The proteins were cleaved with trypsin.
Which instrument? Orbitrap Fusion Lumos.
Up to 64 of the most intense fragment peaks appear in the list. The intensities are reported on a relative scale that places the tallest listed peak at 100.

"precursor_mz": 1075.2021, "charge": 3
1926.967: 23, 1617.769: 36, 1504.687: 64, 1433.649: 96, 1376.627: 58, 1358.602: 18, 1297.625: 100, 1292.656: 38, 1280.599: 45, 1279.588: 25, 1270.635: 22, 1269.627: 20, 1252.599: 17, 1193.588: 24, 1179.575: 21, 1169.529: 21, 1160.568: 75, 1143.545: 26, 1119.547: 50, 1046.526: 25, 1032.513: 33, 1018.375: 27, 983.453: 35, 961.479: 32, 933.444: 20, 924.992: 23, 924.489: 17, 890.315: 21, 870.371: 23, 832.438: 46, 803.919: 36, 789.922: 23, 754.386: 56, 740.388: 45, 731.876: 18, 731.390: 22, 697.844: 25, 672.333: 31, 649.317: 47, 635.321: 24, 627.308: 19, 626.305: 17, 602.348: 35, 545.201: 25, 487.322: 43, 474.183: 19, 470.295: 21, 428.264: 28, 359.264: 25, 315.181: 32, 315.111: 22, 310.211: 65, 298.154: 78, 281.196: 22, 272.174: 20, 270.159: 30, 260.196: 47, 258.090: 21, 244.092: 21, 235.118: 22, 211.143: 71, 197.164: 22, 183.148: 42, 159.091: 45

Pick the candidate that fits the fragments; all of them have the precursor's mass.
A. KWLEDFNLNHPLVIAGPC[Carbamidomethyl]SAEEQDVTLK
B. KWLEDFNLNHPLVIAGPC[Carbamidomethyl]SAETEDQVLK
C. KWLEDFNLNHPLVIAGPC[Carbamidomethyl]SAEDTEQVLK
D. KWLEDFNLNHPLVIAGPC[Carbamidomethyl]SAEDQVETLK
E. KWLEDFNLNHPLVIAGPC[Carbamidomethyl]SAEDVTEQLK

(B)
Matched b and y fragment ions: 23 for A, 27 for B, 25 for C, 23 for D and 23 for E.

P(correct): 99%
Matched peaks: b10 = 1297.625, y13 = 1433.649, b2-NH3 = 298.154, b9 = 1160.568, PL internal = 211.143, PLV internal = 310.211, y14 = 1504.687, y12 = 1376.627, b12²⁺ = 754.386, y10 = 1119.547, y2 = 260.196, b10²⁺ = 649.317, y7 = 832.438, b10-NH3 = 1280.599, immonium W = 159.091, y4 = 487.322, PL-CO internal = 183.148, b13²⁺ = 803.919, y15 = 1617.769, y5 = 602.348, y9 = 1032.513, b2 = 315.181, y8 = 961.479, b5 = 672.333, b3 = 428.264, b9-NH3 = 1143.545, b11²⁺ = 697.844, b8 = 1046.526, PC[Carbamidomethyl]SAE internal = 545.201, y11 = 1279.588, y3 = 359.264, y18 = 1926.967, b16²⁺ iso1 = 924.992, a10 iso1 = 1270.635, y6 = 731.390, GPC[Carbamidomethyl] internal = 315.111, HP internal = 235.118, y4-NH3 = 470.295, PC[Carbamidomethyl] internal = 258.090, DQ internal = 244.092, a10 = 1269.627, b7 = 933.444, TEDQ internal = 474.183, b16²⁺ = 924.489